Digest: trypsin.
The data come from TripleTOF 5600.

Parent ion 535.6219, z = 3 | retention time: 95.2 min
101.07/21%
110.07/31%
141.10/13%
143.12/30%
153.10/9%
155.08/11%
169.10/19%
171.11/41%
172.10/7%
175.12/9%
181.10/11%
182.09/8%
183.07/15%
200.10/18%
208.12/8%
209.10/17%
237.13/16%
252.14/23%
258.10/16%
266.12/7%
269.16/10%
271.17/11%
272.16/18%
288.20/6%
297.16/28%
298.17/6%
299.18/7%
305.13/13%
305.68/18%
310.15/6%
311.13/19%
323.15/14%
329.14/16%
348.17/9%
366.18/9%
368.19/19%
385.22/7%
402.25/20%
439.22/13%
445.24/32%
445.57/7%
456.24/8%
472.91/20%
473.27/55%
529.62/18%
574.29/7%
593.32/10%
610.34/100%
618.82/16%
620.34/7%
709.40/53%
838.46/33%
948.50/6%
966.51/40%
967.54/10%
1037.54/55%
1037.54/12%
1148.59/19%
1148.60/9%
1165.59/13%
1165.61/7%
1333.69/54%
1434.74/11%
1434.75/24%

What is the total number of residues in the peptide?
It contains 15 residues.

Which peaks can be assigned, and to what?
y1	175.12
y2	288.20
y3	402.25
y5	610.34
y5^2	305.68
y6	709.40
y7	838.46
y8	966.51
y9	1037.54
y10	1165.61
y11^2	618.82
y12	1333.69
y12^3	445.24
y13	1434.75
b2	171.11
b3	272.16
y3-NH3	385.22
y5-NH3	593.32
y5-NH3^2	297.16
y8-H2O	948.50
y10-NH3	1148.59
y10-H2O^2	574.29
a2	143.12
precursor-H2O^3	529.62
internal AQ	200.10
internal AQE	329.14
internal EVH-H2O	348.17
internal EVH	366.18
internal PAQA	368.19
imm(Q)	101.07
imm(H)	110.07

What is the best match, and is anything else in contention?
VATPAQAQEVHANLR
Match confidence: high